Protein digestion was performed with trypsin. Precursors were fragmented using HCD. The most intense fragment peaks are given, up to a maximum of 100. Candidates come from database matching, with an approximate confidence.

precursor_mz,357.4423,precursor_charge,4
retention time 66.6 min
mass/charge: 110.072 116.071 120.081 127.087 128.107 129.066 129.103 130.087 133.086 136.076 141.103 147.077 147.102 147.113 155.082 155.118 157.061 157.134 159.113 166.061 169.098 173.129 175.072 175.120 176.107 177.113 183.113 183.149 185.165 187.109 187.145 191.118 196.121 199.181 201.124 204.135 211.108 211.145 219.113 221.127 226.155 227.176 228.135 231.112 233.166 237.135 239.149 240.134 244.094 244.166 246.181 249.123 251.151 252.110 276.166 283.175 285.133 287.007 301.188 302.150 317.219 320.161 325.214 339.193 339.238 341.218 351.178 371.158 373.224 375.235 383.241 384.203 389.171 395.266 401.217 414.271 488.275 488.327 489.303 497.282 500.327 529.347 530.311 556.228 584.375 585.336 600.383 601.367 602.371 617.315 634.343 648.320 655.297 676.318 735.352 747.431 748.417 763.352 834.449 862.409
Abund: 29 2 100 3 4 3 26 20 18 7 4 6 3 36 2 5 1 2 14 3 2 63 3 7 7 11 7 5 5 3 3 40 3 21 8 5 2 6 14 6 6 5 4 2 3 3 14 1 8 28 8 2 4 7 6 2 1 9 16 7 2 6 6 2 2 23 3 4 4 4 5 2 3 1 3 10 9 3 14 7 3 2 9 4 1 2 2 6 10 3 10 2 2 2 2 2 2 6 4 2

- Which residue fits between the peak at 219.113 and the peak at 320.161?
  With a residue mass of 101.048, threonine (T) matches the gap of 101.048.

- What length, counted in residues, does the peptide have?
  It has 13 residues.

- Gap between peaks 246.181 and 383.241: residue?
  The step is 137.060; histidine (H) has residue mass 137.059 and matches it.

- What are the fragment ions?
  147.113 (y1 +K), 246.181 (y2 +V), 383.241 (y3 +H), 497.282 (y4 +N), 634.343 (y5 +H), 747.431 (y6 +L), 219.113 (b2 +AF), 320.161 (b3 +T), 129.103 (y1-H2O), 130.087 (y1-NH3), 617.315 (y5-NH3), 302.150 (b3-H2O), 401.217 (b4-H2O), 191.118 (a2), 351.178 (int. NHV), 389.171 (int. HNH), 110.072 (Imm-H), 120.081 (Imm-F)

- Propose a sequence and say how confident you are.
  AFTVSSSLHNHVK, 99%

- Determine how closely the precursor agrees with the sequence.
  By calculation the m/z is 357.4414, which means an error of +2.5 ppm.

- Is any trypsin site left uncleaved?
  None were missed.

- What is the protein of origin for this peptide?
  Zinc finger protein 121 (ZNF121, P58317), residues 292 to 304.